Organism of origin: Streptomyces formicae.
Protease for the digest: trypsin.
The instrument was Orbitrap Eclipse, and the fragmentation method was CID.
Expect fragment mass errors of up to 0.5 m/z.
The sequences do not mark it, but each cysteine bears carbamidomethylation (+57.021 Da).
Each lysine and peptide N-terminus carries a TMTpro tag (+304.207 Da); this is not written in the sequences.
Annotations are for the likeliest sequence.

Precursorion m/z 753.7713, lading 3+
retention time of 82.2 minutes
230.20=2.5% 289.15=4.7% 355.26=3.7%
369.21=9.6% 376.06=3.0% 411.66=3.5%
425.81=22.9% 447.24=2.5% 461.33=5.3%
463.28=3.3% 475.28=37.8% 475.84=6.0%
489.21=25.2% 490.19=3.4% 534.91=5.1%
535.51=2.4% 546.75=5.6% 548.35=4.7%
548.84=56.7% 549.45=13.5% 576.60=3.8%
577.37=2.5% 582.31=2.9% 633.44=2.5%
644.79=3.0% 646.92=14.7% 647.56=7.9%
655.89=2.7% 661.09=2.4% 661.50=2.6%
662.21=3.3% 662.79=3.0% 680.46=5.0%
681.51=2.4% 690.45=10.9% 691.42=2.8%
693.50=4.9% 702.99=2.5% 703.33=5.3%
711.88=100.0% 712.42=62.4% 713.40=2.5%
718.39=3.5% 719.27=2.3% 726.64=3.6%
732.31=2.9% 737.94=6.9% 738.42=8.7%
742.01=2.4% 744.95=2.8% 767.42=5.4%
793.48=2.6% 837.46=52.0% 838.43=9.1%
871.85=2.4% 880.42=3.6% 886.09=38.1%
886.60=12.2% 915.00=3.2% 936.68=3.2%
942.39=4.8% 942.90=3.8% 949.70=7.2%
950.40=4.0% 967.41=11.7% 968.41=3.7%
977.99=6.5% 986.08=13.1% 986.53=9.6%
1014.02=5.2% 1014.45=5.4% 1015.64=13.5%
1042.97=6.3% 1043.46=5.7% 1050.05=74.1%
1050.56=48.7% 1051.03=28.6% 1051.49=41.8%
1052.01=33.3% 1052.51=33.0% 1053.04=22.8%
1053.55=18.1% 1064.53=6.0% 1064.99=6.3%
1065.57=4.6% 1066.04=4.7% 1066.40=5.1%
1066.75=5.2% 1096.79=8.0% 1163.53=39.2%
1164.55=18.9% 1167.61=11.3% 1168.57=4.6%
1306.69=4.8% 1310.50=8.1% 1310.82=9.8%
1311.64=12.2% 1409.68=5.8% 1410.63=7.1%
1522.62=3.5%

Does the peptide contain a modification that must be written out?
No modification to report.

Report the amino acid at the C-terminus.
Arginine (R).

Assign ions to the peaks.
289.15 [y2] | 489.21 [y4] | 767.42 [y6] | 880.42 [y7] | 967.41 [y8] | 1066.40 [y9] | 1163.53 [y10] | 582.31 [y10++] | 1310.82 [y11] | 655.89 [y11++] | 1409.68 [y12] | 1522.62 [y13] | 369.21 [b1++] | 425.81 [b2++] | 949.70 [b3] | 1096.79 [b4] | 548.84 [b4++] | 690.45 [b7++] | 886.09 [b10++] | 986.08 [b12++] | 475.28 [b3++ or y8-H2O++] | 646.92 [b6++ or y11-H2O++] | 738.42 [b8-NH3++ or b8-H2O++] | 490.19 [y4 13C] | 968.41 [y8 13C] | 1164.55 [y10 13C]

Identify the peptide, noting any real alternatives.
KIVFPVSIYDAENR
P(correct): 99%

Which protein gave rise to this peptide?
Tellurium resistance protein TerD (KY5_3687, A0A291QB67), residues 104 to 117; the same sequence is also encoded elsewhere (other genes: 1).

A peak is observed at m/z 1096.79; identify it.
That's b4 at m/z 1096.79, in other words the first 4 residues (KIVF), charge 1+.

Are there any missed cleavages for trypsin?
1 left uncut: after K1.

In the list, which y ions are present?
y2, y4, y6, y7, y8, y9, y10, y11, y12 and y13.